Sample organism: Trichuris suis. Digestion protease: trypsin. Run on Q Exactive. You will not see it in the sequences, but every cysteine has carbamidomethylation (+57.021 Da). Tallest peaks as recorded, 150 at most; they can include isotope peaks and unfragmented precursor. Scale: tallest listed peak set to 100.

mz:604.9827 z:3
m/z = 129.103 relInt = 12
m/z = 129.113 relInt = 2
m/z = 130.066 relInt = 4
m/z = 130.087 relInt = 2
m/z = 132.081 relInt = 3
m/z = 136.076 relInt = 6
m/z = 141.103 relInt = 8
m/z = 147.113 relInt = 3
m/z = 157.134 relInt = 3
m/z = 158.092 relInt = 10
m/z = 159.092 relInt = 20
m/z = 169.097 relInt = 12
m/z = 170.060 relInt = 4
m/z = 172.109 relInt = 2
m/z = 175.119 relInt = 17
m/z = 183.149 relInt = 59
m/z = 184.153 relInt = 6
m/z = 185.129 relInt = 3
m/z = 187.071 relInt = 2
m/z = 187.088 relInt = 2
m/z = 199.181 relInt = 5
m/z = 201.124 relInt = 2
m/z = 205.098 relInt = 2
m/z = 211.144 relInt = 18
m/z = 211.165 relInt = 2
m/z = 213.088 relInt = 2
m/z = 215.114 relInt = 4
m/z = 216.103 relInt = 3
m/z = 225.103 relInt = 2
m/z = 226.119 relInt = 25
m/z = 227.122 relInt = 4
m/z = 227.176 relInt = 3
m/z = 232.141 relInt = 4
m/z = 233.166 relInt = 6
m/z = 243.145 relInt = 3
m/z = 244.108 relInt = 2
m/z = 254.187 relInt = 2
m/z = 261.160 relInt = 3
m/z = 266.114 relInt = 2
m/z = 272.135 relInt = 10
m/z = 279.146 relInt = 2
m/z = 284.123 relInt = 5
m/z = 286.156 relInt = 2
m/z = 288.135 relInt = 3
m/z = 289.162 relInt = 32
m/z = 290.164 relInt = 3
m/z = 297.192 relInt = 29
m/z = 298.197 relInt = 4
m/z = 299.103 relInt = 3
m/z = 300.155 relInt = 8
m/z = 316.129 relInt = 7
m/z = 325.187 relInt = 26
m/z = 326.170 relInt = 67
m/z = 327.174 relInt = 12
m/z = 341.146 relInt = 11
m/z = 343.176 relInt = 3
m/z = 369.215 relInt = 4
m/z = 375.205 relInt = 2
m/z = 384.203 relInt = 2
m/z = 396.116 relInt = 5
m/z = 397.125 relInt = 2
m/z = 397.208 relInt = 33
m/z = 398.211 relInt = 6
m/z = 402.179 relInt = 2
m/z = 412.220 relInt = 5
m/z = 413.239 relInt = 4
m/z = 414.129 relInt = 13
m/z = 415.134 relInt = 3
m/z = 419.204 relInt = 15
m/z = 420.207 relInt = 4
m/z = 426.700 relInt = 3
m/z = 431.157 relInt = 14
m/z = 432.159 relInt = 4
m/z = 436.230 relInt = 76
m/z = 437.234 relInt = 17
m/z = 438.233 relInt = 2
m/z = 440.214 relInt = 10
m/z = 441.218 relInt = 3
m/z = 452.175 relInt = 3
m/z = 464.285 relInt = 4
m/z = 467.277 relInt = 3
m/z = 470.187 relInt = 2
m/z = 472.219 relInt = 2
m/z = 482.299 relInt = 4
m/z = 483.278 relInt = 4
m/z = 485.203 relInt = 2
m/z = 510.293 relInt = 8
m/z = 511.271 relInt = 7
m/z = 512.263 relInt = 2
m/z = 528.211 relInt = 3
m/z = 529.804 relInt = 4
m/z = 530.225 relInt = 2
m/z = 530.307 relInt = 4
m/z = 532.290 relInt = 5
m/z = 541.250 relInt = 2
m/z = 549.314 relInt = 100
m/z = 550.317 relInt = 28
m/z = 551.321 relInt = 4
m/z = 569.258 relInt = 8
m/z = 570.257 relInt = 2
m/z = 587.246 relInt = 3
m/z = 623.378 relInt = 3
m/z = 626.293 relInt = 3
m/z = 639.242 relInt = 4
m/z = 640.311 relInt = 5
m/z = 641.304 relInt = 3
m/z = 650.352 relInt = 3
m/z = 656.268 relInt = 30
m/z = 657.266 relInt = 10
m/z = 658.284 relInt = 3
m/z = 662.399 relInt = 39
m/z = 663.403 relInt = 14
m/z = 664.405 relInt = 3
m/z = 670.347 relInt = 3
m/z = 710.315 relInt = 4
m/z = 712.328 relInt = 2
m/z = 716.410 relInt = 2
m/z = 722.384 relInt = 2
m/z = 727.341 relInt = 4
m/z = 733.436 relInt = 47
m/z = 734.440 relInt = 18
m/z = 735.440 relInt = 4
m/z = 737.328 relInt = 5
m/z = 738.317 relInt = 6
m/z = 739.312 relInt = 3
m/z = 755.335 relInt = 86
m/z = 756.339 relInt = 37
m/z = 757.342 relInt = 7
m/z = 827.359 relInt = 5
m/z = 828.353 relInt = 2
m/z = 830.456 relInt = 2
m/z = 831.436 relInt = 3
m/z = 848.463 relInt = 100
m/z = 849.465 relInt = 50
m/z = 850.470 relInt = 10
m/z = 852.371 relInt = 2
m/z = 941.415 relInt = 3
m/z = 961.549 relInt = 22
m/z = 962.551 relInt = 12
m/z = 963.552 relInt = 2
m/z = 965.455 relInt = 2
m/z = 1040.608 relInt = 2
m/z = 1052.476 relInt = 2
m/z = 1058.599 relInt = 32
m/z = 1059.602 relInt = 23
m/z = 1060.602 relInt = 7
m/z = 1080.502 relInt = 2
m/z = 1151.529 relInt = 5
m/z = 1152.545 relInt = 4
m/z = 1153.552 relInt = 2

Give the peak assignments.
129.113 -> immonium R; 141.103 -> internal PA-CO; 157.134 -> internal AI-CO; 158.092 -> y(1)-NH3; 159.092 -> immonium W; 169.097 -> internal PA; 175.119 -> y(1); 183.149 -> internal PI-CO; 184.153 -> internal PI-CO iso1; 185.129 -> internal AI; 187.071 -> internal DA; 199.181 -> internal II-CO; 205.098 -> internal FG; 211.144 -> internal PI; 213.088 -> internal DP; 215.114 -> y(2)-NH3; 226.119 -> internal PAG; 227.122 -> internal PAG iso1; 227.176 -> internal II; 232.141 -> y(2); 233.166 -> internal IF-CO; 261.160 -> internal IF; 272.135 -> y(3)-NH3; 284.123 -> internal DPA; 288.135 -> a(2); 289.162 -> y(3); 290.164 -> y(3) iso1; 300.155 -> internal IDA; 316.129 -> b(2); 325.187 -> internal PAGV; 326.170 -> internal PID; 327.174 -> internal PID iso1; 341.146 -> internal DPAG; 375.205 -> internal IFGG; 397.208 -> internal PIDA; 398.211 -> internal PIDA iso1; 413.239 -> internal IDAI; 419.204 -> y(4)-NH3; 420.207 -> y(4)-NH3 iso1; 431.157 -> b(3); 432.159 -> b(3) iso1; 436.230 -> y(4); 437.234 -> y(4) iso1; 438.233 -> y(4) iso2; 510.293 -> internal PIDAI; 528.211 -> b(4); 529.804 -> y(10)^2+; 530.307 -> y(10)^2+ iso1; 532.290 -> y(5)-NH3; 549.314 -> y(5); 550.317 -> y(5) iso1; 551.321 -> y(5) iso2; 623.378 -> internal PIDAII; 656.268 -> b(6); 657.266 -> b(6) iso1; 662.399 -> y(6); 663.403 -> y(6) iso1; 664.405 -> y(6) iso2; 716.410 -> y(7)-NH3; 727.341 -> a(7); 733.436 -> y(7); 734.440 -> y(7) iso1; 735.440 -> y(7) iso2; 737.328 -> b(7)-H2O; 755.335 -> b(7); 756.339 -> b(7) iso1; 757.342 -> b(7) iso2; 830.456 -> y(8)-H2O; 831.436 -> y(8)-NH3; 848.463 -> y(8); 849.465 -> y(8) iso1; 850.470 -> y(8) iso2; 961.549 -> y(9); 962.551 -> y(9) iso1; 963.552 -> y(9) iso2; 1058.599 -> y(10); 1059.602 -> y(10) iso1; 1060.602 -> y(10) iso2; 1080.502 -> b(10); 1151.529 -> b(11)

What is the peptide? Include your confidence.
WEDPAGVPIDAIIFGGR
ID confidence: high

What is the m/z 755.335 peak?
m/z 755.335 is identified as b(7), representing the first 7 residues (WEDPAGV), charge 1+.

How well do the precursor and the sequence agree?
The calculated value is m/z 604.9808, and the resulting error is +3.1 ppm.